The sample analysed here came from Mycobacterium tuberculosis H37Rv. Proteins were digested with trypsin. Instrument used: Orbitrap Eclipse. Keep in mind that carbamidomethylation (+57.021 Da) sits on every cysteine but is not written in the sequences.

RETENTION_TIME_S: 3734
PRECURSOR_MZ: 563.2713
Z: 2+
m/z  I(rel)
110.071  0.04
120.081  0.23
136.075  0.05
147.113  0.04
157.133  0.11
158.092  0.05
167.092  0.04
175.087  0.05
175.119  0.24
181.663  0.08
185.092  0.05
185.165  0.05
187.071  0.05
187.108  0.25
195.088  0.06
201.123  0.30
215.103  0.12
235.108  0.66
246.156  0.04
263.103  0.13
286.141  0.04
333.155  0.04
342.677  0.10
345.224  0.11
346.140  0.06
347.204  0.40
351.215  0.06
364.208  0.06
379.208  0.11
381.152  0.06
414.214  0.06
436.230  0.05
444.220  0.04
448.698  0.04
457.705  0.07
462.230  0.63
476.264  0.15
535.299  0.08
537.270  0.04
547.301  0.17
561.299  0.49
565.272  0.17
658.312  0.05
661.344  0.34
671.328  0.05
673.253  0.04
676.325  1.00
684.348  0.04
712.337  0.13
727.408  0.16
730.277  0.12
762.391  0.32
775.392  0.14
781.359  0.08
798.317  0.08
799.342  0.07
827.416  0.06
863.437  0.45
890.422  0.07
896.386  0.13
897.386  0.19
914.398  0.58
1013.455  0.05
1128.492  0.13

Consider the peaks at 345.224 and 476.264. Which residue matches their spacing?
With a residue mass of 131.040, methionine (M) matches the gap of 131.040.

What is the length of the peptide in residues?
The peptide has 10 residues.

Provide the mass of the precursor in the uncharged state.
First m/z − 1.00728, then × 2: 1124.528 Da.

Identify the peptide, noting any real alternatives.
DFTTNAMAVR 99%

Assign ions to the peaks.
- 120.081: Imm-F
- 158.092: y1-NH3
- 175.119: y1
- 235.108: a2
- 263.103: b2
- 345.224: y3
- 346.140: b3-H2O
- 476.264: y4
- 547.301: y5
- 661.344: y6
- 762.391: y7
- 863.437: y8
Likely interfering peptide: ALGHGEFSDVDVDTAR (3+), giving y2 246.156, y3 347.204, b4 379.208, b5 436.230, y4 462.230, y5 561.299, b6 565.272, y6 676.325, b7 712.337, y7 775.392, y8 890.422, b9 914.398, b11 1128.492